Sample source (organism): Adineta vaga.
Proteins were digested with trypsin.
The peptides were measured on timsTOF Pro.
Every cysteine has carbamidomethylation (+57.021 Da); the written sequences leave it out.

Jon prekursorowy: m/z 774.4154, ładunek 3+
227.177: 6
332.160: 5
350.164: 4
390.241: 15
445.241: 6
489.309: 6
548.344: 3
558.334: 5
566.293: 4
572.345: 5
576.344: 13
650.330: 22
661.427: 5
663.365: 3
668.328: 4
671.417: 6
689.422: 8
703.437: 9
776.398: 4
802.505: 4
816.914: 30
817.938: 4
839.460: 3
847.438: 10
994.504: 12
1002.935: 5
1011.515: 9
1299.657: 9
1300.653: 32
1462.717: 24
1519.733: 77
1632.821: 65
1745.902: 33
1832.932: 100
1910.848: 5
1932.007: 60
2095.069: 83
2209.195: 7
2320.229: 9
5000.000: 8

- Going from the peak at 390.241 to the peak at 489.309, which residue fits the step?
  The peaks are 99.068 apart, matching valine (V) with residue mass 99.068.

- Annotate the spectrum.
  847.438 = y7, 994.504 = y8 +F, 566.293 = y9²⁺ +H, 1299.657 = y11 +PA, 650.330 = y11²⁺, 1462.717 = y12 +Y, 1519.733 = y13 +G, 1632.821 = y14 +L, 816.914 = y14²⁺, 1745.902 = y15 +L, 1832.932 = y16 +S, 1932.007 = y17 +V, 2095.069 = y18 +Y, 227.177 = b2 +LL, 390.241 = b3 +Y, 489.309 = b4 +V, 576.344 = b5 +S, 689.422 = b6 +L, 802.505 = b7 +L, 558.334 = b5-H2O, 671.417 = b6-H2O, 548.344 = a5, 661.427 = a6, 332.160 = int(YPA)

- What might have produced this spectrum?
  LLYVSLLGYPAHFGQLECLK
Est. probability: 0.99